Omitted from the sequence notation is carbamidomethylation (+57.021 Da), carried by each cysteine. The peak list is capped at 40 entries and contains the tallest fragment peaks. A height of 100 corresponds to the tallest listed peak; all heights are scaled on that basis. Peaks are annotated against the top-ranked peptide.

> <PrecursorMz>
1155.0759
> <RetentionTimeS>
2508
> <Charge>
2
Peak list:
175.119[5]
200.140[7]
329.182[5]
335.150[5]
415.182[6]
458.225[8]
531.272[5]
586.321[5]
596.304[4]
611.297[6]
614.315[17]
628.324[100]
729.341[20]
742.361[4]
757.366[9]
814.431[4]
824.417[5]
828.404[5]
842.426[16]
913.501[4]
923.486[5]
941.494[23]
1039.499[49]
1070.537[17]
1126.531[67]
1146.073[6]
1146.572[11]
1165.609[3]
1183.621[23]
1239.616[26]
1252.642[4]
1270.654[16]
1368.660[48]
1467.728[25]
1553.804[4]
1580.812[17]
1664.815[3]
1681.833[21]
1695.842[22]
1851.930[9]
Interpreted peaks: 175.12 y1, 200.14 b2, 329.18 b3, 335.15 y2, 415.18 EEGV internal, 458.23 b4, 531.27 y4, 586.32 a6, 596.30 b6-H2O, 611.30 y5-NH3, 614.32 b6, 628.32 y5, 729.34 b7, 757.37 y6, 814.43 a8, 824.42 b8-H2O, 828.40 y7, 842.43 b8, 913.50 a9, 923.49 b9-H2O, 941.49 b9, 1039.50 y9, 1070.54 b10, 1126.53 y10, 1146.07 parent-H2O^2, 1146.57 parent-NH3^2, 1165.61 b11-H2O, 1183.62 b11, 1239.62 y11, 1252.64 b12-H2O, 1270.65 b12, 1368.66 y12, 1467.73 y13, 1580.81 y14, 1664.82 b16-NH3, 1681.83 b16, 1695.84 y15, 1851.93 y17
Call: AKEEGVDLVEISPNAEPPVCR, almost certain
PTMs: only the fixed ones
Chemical formula: C98H161N27O35S
Mass error: +0.1 ppm
Backbone bonds with an ion: 16 of 20
Species: Photorhabdus laumondii
Precursor neutral mass: 2308.137 Da
Order taken from the database: A1-K2, G5-V6, P13-N14, P18-V19

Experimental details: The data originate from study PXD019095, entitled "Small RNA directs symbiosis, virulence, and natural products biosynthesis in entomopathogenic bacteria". Sample: Photorhabdus laumondii. The peptides result from digestion with trypsin. Data were collected on Q Exactive.